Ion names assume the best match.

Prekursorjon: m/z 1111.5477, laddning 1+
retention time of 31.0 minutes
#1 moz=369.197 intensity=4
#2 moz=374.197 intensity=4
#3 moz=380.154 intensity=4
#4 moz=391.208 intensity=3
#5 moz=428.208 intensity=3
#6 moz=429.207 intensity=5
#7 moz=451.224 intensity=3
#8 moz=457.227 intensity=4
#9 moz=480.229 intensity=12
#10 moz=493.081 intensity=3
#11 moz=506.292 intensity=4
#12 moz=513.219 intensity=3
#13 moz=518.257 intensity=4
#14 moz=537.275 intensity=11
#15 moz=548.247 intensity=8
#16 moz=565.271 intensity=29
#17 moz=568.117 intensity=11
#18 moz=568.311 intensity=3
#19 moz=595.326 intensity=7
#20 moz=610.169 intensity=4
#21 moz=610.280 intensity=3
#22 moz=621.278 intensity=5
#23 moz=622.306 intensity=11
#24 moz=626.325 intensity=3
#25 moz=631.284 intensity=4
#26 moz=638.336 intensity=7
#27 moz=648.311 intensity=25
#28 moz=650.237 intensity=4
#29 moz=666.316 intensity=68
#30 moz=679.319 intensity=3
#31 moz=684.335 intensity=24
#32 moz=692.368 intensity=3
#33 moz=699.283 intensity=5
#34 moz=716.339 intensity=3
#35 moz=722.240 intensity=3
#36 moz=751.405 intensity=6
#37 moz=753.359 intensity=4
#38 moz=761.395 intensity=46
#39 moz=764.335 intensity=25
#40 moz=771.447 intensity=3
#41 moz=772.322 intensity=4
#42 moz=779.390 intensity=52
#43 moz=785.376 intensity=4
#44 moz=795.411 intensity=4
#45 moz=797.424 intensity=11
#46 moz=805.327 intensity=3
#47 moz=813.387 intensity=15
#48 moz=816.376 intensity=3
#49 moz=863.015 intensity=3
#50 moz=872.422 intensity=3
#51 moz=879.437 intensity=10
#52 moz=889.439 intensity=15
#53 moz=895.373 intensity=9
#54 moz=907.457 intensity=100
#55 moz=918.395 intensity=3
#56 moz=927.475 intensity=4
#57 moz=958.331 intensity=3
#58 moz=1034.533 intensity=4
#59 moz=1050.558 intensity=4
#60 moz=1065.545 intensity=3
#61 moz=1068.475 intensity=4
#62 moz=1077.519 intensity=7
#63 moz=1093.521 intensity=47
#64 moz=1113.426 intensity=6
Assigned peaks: y5 684.34 | y6 +E 813.39 | b4 428.21 | b5 +H 565.27 | b6 +T 666.32 | b7 +L 779.39 | b8 +Q 907.46 | b5-NH3 548.25 | b6-H2O 648.31 | b7-H2O 761.40 | b8-H2O 889.44 | a5 537.28 | a7 751.41 | p-H2O 1093.52 | int(AIEH) 451.22
Best match: NAIEHTLQW
Assignment confidence: firm, 99%
Other possibilities: none found
Mods: none | Elemental formula: C50H74N14O15 | Calculated monoisotopic mass: 1110.5458 Da | From protein: Ubiquitin-like modifier-activating enzyme 1 (UBA1, P22314) | Protein positions: 639-647 | Protein's organism: Homo sapiens

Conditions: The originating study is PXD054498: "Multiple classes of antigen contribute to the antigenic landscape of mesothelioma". Sampled organism(s): Homo sapiens. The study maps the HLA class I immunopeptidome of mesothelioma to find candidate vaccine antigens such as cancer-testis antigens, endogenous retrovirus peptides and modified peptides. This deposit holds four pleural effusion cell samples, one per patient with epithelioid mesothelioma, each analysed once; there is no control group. Experimental condition: material: pleural effusion cells; clinical group: epithelioid malignant pleural mesothelioma; extract: HLA class I peptides (W6/32 immunoprecipitation). The spectra come from peptides that were not subjected to protease digestion. Spectra were acquired on Bruker Daltonics timsTOF series.